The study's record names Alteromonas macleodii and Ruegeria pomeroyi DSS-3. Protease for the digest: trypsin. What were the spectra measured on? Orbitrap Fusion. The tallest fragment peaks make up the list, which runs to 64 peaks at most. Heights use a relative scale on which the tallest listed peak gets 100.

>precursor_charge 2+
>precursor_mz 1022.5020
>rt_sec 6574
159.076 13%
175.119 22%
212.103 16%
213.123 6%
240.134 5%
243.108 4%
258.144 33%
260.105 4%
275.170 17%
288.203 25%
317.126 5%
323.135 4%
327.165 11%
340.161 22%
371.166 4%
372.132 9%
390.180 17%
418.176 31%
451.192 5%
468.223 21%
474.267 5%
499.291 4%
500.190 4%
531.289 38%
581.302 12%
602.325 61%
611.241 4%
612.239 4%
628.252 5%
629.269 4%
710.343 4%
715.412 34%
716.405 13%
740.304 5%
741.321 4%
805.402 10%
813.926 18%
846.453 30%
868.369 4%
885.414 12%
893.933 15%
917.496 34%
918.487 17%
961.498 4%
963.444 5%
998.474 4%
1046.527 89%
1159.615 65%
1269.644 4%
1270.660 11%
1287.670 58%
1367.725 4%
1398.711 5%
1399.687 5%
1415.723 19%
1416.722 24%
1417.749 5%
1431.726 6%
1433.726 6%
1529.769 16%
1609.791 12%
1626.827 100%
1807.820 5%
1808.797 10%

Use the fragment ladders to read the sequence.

The precursor at m/z 1022.5020 with charge 2+ has a neutral mass of 2042.989 Da.

y ions: C-terminus first, starting mass water plus a proton (19.018):
y1 175.119: +156.101 = R
y2 288.203: +113.084 = L/I
y ion 474.267: +186.064 = a mass that would fit W, or A + D, or E + G
y ion 531.289: +57.022 = G
y ion 602.325: +71.036 = A
y ion 715.412: +113.087 = L/I
y ion 846.453: +131.041 = M
y ion 917.496: +71.043 = A
y ion 1046.527: +129.031 = E
y ion 1159.615: +113.088 = L/I
y ion 1287.670: +128.055 = Q
y ion 1415.723: +128.053 = Q
y ion 1529.769: +114.046 = N
y ion 1626.827: +97.058 = P
Remainder from the last y ion to MH+: 417.17 = residues left unassigned

b fragments, read from the N-terminus, starting with one proton (1.007):
b2 159.076: +158.069 = a mass that would fit A + S, or G + T
b3 258.144: +99.068 = V
b4 418.176: +160.032 = C(+57.02)
b6 629.269: +211.093 = a mass that would fit N + P
b ion 998.474: +369.205 = residues left unassigned

Putting the steps together: [158.069 Da]VC[Carbamidomethyl]PNQQLEAMLAG[186.064 Da]LR. This is not a full sequence. I and L are not distinguished.

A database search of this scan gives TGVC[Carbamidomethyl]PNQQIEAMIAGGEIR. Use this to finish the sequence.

Gap 158.069 -> TG (158.069)
Gap 186.064 -> GE (186.064)
Calculated mass 2042.988 Da; observed 2042.989 Da.

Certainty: near certain
Fragment annotation: 1626.827 -> y15, 1046.527 -> y10, 1159.615 -> y11, 602.325 -> y6, 1287.670 -> y12, 531.289 -> y5, 715.412 -> y7, 917.496 -> y9, 258.144 -> b3, 418.176 -> b4, 846.453 -> y8, 288.203 -> y2, 1416.722 -> y13 isotope, 175.119 -> y1, 340.161 -> internal PNQ, 468.223 -> internal PNQQ, 1415.723 -> y13, 813.926 -> y15²⁺, 390.180 -> a4, 1529.769 -> y14, 212.103 -> internal PN, 893.933 -> y16²⁺, 159.076 -> b2, 885.414 -> y16-NH3²⁺, 581.302 -> internal PNQQI, 1609.791 -> y15-NH3, 1270.660 -> y12-NH3, 805.402 -> y15-NH3²⁺, 372.132 -> internal C[Carbamidomethyl]PN, 317.126 -> internal GVC[Carbamidomethyl], 740.304 -> b7-NH3, 240.134 -> b3-H2O, 474.267 -> y4, 1398.711 -> y13-NH3, 500.190 -> internal C[Carbamidomethyl]PNQ, 243.108 -> internal NQ, 260.105 -> internal VC[Carbamidomethyl], 371.166 -> internal NQQ, 998.474 -> b9, 629.269 -> b6, 868.369 -> b8-NH3, 612.239 -> b6-NH3, 710.343 -> internal PNQQIE